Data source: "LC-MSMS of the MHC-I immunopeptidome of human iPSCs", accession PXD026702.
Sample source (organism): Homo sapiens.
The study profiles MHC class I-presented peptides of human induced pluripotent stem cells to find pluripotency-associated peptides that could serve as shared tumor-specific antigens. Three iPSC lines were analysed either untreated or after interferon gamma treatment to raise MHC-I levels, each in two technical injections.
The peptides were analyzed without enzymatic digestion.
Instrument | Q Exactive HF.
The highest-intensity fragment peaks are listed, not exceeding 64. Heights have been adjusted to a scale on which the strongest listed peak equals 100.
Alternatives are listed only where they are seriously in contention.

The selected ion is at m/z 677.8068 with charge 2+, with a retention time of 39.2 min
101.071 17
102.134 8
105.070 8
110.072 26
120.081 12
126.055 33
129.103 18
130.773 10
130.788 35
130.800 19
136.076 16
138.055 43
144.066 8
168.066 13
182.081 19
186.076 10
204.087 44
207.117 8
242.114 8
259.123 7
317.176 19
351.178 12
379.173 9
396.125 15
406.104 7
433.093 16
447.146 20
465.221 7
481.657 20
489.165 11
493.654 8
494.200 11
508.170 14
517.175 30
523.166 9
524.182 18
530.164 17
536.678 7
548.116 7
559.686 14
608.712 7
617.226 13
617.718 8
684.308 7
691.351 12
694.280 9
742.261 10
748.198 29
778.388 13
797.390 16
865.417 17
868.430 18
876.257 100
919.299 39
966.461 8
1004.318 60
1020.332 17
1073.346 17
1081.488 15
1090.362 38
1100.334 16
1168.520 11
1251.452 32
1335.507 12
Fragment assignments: 136.076 -> imm Y, 182.081 -> y_1, 691.351 -> y_7, 778.388 -> y_8, 865.417 -> y_9, 966.461 -> y_10, 1081.488 -> y_11, 1168.520 -> y_12
Proposed peptides: {"WSDTSSGGPARAY": "highly likely"}
Modifications: none | Calculated monoisotopic mass: 1353.5949 Da | Precursor mass error: +3.0 ppm | Backbone bonds with an ion: 7 of 12 | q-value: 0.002 | Source protein: Protein transport protein Sec61 subunit alpha isoform 1 (SEC61A1, P61619) | Observed mass: 1353.599 Da | Residues whose order the peaks leave open: G7-A12